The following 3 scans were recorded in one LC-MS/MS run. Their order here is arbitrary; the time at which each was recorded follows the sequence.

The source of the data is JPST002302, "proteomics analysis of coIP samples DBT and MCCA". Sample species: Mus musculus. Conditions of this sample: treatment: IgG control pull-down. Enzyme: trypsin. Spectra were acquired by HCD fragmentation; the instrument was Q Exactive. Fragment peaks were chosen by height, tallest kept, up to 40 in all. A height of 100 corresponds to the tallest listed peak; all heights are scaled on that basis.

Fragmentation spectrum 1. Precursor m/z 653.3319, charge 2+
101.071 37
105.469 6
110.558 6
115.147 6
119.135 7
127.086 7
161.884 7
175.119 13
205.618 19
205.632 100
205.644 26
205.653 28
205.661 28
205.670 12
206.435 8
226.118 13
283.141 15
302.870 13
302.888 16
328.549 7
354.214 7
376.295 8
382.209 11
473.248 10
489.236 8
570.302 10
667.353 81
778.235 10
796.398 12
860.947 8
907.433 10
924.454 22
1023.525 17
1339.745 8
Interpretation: GPQVQQ(+0.98)PPPSNR - confident
Peak assignments: 101.071 [Q immonium] | 127.086 [a2] | 175.119 [y1] | 283.141 [b3] | 354.214 [a4] | 382.209 [b4] | 473.248 [y4] | 570.302 [y5] | 667.353 [y6] | 796.398 [y7] | 907.433 [y8-NH3] | 924.454 [y8] | 1023.525 [y9]
tR = 7.5 min

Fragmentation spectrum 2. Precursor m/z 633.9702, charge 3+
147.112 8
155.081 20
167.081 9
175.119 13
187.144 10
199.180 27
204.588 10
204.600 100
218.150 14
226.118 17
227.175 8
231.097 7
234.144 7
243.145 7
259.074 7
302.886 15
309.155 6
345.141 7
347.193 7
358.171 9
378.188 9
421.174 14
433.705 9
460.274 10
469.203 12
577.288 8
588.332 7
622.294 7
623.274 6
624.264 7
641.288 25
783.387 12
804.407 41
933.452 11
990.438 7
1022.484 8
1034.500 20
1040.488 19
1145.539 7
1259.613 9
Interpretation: GPENKDPQTESQ(+0.98)QLEAK - probable; else GPENKDPQTESQQ(+0.98)LEAK - unlikely
Peak assignments for the leading candidate: 147.112 [y1] | 155.081 [b2] | 218.150 [y2] | 345.141 [int SQ(+0.98)Q] | 347.193 [y3] | 358.171 [int NKD] | 433.705 [b8 2+] | 460.274 [y4] | 588.332 [y5] | 623.274 [b6-H2O] | 624.264 [b6-NH3] | 641.288 [b6] | 804.407 [y7] | 933.452 [y8] | 1034.500 [y9] | 1145.539 [y10-NH3] | 1259.613 [y11]
tR = 10.4 min

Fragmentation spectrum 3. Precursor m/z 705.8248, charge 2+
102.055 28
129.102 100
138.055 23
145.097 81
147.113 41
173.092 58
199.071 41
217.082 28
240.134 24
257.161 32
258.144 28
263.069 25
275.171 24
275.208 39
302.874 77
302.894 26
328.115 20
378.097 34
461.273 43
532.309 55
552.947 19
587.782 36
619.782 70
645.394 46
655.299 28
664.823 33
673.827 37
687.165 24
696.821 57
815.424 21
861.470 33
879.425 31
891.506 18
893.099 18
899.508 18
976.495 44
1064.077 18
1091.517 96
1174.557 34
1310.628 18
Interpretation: TAM(+15.99)DN(+0.98)SEIAGEKK - confident
Peak assignments: 102.055 [E immonium] | 129.102 [y1-H2O] | 145.097 [a2] | 147.113 [y1] | 173.092 [b2] | 199.071 [int SE-H2O] | 217.082 [int SE] | 240.134 [int EK-H2O] | 258.144 [int EK] | 263.069 [int M(+15.99)D] | 275.208 [y2] | 378.097 [int M(+15.99)DN(+0.98)] | 461.273 [y4] | 532.309 [y5] | 587.782 [y11-CH4SO 2+] | 619.782 [y11 2+] | 645.394 [y6] | 655.299 [y12 2+] | 673.827 [p-CH4SO 2+] | 696.821 [p-H2O 2+] | 861.470 [y8] | 976.495 [y9] | 1091.517 [y10] | 1174.557 [y11-CH4SO]
tR = 6.4 min